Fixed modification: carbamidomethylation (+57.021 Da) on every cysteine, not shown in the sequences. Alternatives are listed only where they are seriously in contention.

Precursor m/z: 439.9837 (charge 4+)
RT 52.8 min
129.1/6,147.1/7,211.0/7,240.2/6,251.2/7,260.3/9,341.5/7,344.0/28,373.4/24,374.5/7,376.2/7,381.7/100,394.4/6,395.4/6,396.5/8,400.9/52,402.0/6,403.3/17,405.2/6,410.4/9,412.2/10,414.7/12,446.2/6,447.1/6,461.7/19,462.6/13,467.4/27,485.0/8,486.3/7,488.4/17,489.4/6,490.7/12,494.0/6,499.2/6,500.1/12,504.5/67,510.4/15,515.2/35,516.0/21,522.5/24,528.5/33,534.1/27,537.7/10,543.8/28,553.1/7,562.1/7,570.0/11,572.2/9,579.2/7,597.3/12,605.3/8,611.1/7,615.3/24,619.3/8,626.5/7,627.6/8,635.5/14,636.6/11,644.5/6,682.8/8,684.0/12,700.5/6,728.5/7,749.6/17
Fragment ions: [(147.1, "y1"), (260.3, "y2"), (373.4, "y3"), (374.5, "y3 13C"), (381.7, "y9 3+"), (447.1, "y7 2+"), (486.3, "b4"), (488.4, "y4"), (489.4, "y4 13C"), (515.2, "y8 2+"), (534.1, "y13 3+"), (562.1, "b9 2+"), (572.2, "y9 2+"), (597.3, "b5-H2O"), (615.3, "b5"), (635.5, "y5 or b10 2+"), (684.0, "b11-H2O 2+"), (728.5, "b6"), (749.6, "b12 2+")]
Peptide candidates:
  [+27.9949]-EAEKELHEKFDLLK: 0.80

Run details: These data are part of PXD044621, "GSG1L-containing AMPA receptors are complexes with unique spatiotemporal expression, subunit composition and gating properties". The sample was taken from Rattus norvegicus. Sample details: material: brain membranes; extract: affinity purified protein complexes, in-gel tryptic digest. Digestion: trypsin. Data acquired on LTQ Orbitrap Elite. Expect fragment mass errors of up to 0.5 m/z.